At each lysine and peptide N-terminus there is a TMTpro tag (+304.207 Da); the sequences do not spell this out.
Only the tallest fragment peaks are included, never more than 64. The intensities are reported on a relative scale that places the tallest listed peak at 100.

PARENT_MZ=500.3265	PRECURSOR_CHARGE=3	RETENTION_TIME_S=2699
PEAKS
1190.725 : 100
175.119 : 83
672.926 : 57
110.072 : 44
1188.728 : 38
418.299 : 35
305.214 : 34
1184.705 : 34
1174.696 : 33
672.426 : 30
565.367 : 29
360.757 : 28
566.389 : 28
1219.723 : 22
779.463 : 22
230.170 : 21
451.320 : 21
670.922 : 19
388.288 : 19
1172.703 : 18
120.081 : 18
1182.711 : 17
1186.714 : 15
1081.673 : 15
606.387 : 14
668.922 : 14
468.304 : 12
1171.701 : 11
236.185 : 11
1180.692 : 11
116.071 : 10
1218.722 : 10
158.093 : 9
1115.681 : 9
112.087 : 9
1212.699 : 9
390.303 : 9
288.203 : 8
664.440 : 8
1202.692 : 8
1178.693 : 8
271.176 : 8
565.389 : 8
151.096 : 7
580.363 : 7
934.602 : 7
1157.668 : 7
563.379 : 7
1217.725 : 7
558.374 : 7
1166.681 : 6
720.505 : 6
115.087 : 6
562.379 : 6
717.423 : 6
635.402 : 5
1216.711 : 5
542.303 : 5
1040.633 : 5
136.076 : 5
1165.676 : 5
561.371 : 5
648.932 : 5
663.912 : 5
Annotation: 175.119 -> y1, 288.203 -> y2, 720.505 -> y3, 360.757 -> y3(2+), 934.602 -> y5, 1081.673 -> y6, 418.299 -> b1, 565.367 -> b2, 664.440 -> b3, 779.463 -> b4, 606.387 -> b5(2+), 158.093 -> y1-NH3, 271.176 -> y2-NH3, 390.303 -> a1, 112.087 -> imm(R-NH3), 120.081 -> imm(F), 305.214 -> tag ion
First choice: LFVDKIR - high
Molecular formula: C58[13C]14H121N13[15N]4O16
Monoisotopic mass: 1497.9528 Da
Mass error: +3.2 ppm
Intensity explained: 31%
Backbone bonds with an ion: 6 of 6
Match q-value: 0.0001
Precursor neutral mass: 1497.958 Da
Order not shown by the fragments: none

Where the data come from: The sample was obtained from Mus musculus. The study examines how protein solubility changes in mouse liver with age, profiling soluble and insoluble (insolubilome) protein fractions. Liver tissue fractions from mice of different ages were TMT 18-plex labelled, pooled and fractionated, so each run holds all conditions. Liver fractions run on short gels, in-gel trypsin digestion, TMT 18-plex labelling, pooled, basic pH reverse-phase offline fractionation, nano C18 acidic LC-MS/MS (90 min) in data-dependent HCD mode. Sample details: run type: fraction series; material: liver; fraction: 15. The protease used was trypsin. MS instrument: Orbitrap Exploris 480 | fragmentation: HCD.